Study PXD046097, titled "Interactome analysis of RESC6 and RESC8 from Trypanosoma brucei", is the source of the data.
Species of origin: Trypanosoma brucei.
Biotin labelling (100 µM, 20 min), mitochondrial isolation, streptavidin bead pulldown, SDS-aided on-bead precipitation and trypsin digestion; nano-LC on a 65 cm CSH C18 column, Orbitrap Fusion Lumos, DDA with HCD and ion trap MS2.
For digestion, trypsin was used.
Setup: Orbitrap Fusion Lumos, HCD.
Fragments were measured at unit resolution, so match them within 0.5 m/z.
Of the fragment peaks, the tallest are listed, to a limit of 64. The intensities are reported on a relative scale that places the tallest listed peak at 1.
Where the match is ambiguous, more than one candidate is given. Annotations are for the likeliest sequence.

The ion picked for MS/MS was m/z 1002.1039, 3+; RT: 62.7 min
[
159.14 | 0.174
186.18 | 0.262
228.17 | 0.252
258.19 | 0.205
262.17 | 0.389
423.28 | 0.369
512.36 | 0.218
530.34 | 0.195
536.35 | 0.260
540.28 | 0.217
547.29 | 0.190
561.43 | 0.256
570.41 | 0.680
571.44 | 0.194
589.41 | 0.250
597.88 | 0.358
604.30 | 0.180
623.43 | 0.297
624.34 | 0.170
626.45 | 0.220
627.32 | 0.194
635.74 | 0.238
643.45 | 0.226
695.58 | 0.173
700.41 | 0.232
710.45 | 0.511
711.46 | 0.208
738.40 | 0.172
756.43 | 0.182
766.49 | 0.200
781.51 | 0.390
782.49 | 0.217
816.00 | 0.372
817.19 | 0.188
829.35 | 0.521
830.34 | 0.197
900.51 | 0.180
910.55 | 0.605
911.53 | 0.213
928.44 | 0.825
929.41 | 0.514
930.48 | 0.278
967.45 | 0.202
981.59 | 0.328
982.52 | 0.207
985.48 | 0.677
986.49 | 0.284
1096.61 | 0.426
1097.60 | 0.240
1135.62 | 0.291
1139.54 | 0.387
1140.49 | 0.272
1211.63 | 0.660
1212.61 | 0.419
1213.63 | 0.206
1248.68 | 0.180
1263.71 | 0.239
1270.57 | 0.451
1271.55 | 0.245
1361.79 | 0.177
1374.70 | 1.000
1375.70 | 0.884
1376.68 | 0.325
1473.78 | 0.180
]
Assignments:
mz,ion
423.28,y3
536.35,y4
623.43,y5
710.45,y6
781.51,y7
910.55,y8
981.59,y9
1096.61,y10
1211.63,y11
1374.70,y12
1473.78,y13
540.28,b5
829.35,b7
928.44,b8
985.48,b9
1139.54,b11
570.41,b11 2+
1270.57,b12
635.74,b12 2+
766.49,b14 2+
816.00,b15 2+
258.19,y2-H2O
967.45,b9-H2O
700.41,b6 or b13-H2O 2+
711.46,y6 iso1
782.49,y7 iso1
830.34,b7 iso1
911.53,y8 iso1
929.41,b8 iso1
982.52,y9 iso1
986.49,b9 iso1
1097.60,y10 iso1
1140.49,b11 iso1
1212.61,y11 iso1
1271.55,b12 iso1
1375.70,y12 iso1
Best candidate: TEGDHC(+57.02)EVGPGMFNVYDDAEASSLFEK
Probability: 0.99
PTMs: carbamidomethylation on C6; Elemental formula: C128H186N32O48S2; Calculated mass: 3003.2539 Da; Matched intensity: 69%; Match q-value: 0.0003; Protein match: Kinteoplast poly(A) polymerase complex 1 subunit (Tb11.01.7510, Q381K1); Location: 534-560; Organism: Trypanosoma brucei; Observed mass: 3003.290 Da; Order not shown by the fragments: T1-H5, C6-E7, P10-G11, F13-N14, F25-K27